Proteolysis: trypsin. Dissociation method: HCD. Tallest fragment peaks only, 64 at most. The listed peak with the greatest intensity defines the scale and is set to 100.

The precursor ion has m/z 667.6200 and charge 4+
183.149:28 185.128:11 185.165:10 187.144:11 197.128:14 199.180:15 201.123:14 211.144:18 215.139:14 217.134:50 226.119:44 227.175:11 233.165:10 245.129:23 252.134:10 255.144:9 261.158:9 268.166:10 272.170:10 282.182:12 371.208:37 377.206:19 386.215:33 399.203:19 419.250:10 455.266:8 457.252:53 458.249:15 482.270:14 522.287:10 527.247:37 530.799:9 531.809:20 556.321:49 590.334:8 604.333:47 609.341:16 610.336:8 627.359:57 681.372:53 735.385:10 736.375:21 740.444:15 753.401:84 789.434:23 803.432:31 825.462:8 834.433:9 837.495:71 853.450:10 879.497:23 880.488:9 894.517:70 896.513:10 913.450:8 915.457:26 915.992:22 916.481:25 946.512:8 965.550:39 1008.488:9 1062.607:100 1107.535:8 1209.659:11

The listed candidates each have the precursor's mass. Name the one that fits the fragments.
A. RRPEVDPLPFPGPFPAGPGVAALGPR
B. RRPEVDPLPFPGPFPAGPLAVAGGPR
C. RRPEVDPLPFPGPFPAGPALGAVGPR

B
Matched ions (b and y): 17 for A, 20 for B and 18 for C.

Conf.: near certain, 99%
Matched peaks:
y2: 272.170
y4: 386.215
y5: 457.252
y6: 556.321
y7: 627.359
y8: 740.444
y9: 837.495
y9^2: 419.250
y10: 894.517
y11: 965.550
y12: 1062.607
y12^2: 531.809
b6: 753.401
b6^2: 377.206
b8^2: 482.270
b9^2: 530.799
b10^2: 604.333
b12^2: 681.372
b14^2: 803.432
b17^2: 915.992
y2-NH3: 255.144
y7-NH3: 610.336
b6-H2O: 735.385
b6-NH3: 736.375
b8-NH3: 946.512
internal-PL-CO: 183.149
internal-LA: 185.128
internal-PL: 211.144
internal-PF-CO: 217.134
internal-PAG: 226.119
internal-PF: 245.129
internal-PGP: 252.134
internal-GPL: 268.166
internal-PLA: 282.182
internal-PFPG: 399.203
internal-PLPF: 455.266
internal-PLPFPG: 609.341